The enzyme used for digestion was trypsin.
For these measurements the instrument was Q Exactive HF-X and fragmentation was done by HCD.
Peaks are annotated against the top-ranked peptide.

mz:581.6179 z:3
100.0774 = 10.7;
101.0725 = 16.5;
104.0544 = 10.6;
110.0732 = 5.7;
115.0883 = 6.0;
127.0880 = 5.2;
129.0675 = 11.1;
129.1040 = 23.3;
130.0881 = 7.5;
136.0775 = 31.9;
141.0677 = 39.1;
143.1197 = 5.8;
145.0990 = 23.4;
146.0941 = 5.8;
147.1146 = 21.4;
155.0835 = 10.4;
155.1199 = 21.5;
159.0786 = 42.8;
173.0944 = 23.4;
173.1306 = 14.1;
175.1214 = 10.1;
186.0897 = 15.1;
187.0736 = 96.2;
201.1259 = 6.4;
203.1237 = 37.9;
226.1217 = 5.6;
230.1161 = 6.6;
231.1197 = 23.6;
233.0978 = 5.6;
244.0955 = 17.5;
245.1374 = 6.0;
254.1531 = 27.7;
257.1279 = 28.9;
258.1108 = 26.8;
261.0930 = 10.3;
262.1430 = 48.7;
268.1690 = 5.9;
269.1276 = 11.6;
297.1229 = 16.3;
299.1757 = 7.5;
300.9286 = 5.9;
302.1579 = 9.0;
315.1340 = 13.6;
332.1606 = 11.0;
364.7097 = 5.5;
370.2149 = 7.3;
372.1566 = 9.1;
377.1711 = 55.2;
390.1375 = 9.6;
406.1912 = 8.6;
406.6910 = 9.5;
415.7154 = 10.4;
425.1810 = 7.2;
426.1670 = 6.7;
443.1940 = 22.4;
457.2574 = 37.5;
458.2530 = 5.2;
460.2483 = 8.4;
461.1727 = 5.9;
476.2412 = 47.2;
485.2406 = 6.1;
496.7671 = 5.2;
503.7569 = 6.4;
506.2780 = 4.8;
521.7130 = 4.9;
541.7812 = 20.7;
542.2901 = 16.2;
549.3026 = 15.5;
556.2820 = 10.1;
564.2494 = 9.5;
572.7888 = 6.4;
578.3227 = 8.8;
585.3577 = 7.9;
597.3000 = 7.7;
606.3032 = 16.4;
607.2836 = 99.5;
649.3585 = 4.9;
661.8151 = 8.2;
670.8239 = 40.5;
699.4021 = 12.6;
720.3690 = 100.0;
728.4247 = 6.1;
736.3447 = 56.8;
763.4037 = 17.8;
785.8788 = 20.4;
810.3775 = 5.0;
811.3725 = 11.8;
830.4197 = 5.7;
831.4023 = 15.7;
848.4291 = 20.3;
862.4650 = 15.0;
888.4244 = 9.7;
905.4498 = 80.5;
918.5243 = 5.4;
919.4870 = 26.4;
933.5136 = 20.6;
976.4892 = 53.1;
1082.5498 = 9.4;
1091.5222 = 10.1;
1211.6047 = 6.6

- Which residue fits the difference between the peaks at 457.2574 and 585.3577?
  A residue mass of 128.0950, that of lysine (K), matches the observed gap of 128.1003.

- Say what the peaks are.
  175.1214 y1+ +R | 457.2574 y4+ +PNA | 585.3577 y5+ +K | 699.4021 y6+ +N | 862.4650 y7+ +Y | 919.4870 y8+ +G | 460.2483 y8++ | 1082.5498 y9+ +Y | 541.7812 y9++ | 1211.6047 y10+ +E | 606.3032 y10++ | 670.8239 y11++ +E | 736.3447 y12++ +M | 785.8788 y13++ +V | 173.0944 b2+ +AT | 597.3000 y10-H2O++ | 661.8151 y11-H2O++ | 155.0835 b2-H2O+ | 254.1531 b3-H2O+ | 145.0990 a2+ | 390.1375 int MEE | 104.0544 imm(M) | 136.0775 imm(Y)

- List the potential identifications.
  ATVMEEYGYNKPNAR
Confidence: firm, 99%
Apparently also in the isolation window: ADAGQIMVDDK (2+, m/z 581.78): 147.1146 y1+ | 187.0736 b2+ | 258.1108 b3+ | 262.1430 y2+ | 315.1340 b4+ | 377.1711 y3+ | 443.1940 b5+ | 476.2412 y4+ | 556.2820 b6+ | 607.2836 y5+ | 720.3690 y6+ | 848.4291 y7+ | 905.4498 y8+ | 976.4892 y9+ | 1091.5222 y10+